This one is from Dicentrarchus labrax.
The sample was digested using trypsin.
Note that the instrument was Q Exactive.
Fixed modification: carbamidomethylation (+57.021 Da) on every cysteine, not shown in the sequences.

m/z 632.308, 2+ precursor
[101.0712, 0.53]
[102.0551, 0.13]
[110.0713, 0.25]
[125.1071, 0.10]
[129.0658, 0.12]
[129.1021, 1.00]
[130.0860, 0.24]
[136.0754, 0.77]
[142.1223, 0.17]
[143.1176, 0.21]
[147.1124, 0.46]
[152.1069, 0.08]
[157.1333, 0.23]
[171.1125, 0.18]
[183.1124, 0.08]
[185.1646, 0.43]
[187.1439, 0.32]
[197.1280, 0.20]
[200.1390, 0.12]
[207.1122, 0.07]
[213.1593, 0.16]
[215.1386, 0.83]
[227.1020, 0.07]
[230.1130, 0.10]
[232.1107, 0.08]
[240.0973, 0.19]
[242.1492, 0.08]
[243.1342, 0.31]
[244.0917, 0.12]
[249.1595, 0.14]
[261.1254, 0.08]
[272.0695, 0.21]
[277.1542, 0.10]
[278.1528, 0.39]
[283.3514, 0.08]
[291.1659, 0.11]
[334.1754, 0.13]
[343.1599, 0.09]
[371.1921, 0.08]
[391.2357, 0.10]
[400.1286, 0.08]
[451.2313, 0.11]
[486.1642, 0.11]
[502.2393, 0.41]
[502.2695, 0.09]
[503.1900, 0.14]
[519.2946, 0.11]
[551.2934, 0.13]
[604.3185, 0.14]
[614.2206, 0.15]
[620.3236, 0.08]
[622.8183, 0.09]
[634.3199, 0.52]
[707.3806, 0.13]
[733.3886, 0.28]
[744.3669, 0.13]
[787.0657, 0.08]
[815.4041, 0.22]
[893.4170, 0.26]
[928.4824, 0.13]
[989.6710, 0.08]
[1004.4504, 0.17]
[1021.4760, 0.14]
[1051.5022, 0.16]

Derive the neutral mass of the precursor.
It comes to 1262.601 Da, via (m/z − 1.00728) × 2.

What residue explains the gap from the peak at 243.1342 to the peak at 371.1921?
Spacing 128.0579 -> glutamine (Q), residue mass 128.0586.

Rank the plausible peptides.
{"LEQCVDQIMK": 0.99}

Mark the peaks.
101.0712 [imm Q] | 102.0551 [imm E] | 129.1021 [y(1)-H2O] | 130.0860 [y(1)-NH3] | 147.1124 [y(1)] | 215.1386 [a(2)] | 243.1342 [b(2)] | 261.1254 [y(2)-NH3] | 278.1528 [y(2)] | 343.1599 [internal VDQ] | 371.1921 [b(3)] | 391.2357 [y(3)] | 502.2393 [y(8)-H2O^2] | 502.2695 [y(4)-NH3] | 503.1900 [internal QCVD] | 519.2946 [y(4)] | 634.3199 [y(5)] | 733.3886 [y(6)] | 893.4170 [y(7)] | 1004.4504 [y(8)-NH3] | 1021.4760 [y(8)]

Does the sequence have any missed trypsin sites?
No missed cleavages.

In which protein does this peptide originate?
ELMO/CED-12 domain containing 2 (A0A8P4KJW7), residues 138 to 147.

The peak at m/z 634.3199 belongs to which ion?
m/z 634.3199 represents y(5), namely the last 5 residues (DQIMK), charge 1+.

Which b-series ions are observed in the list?
b2 and b3.